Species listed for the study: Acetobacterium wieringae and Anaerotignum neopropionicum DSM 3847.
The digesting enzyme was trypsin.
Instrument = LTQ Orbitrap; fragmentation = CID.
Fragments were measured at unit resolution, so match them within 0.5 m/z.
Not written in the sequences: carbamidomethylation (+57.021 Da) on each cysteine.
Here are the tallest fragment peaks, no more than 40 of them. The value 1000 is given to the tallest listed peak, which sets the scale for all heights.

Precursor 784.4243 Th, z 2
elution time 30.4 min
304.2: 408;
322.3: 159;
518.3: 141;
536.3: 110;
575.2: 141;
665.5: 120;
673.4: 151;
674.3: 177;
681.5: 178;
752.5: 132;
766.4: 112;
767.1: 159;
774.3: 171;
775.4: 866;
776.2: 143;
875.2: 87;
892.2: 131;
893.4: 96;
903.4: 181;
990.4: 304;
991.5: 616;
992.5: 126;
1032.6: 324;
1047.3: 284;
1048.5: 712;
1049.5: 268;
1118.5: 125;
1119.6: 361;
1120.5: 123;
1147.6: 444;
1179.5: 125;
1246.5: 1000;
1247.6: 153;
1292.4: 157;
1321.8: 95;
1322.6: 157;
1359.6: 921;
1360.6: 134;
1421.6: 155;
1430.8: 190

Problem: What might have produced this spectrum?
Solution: HAIVDESINSLIEK - 99%

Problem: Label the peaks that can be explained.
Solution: 903.4 [y8] | 1032.6 [y9] | 1147.6 [y10] | 1246.5 [y11] | 1359.6 [y12] | 1430.8 [y13] | 322.3 [b3] | 536.3 [b5] | 1179.5 [b11] | 1292.4 [b12] | 1421.6 [b13] | 304.2 [b3-H2O] | 518.3 [b5-H2O] | 1048.5 [b10-H2O] | 775.4 [parent-H2O++] | 1049.5 [b10-H2O isotope] | 1247.6 [y11 isotope] | 1360.6 [y12 isotope]

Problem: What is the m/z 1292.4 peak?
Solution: Assignment for m/z 1292.4: b12, i.e. the first 12 residues (HAIVDESINSLI), charge 1+.

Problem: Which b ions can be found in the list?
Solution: b3, b5, b11, b12 and b13.

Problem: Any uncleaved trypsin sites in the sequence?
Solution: No missed cleavages.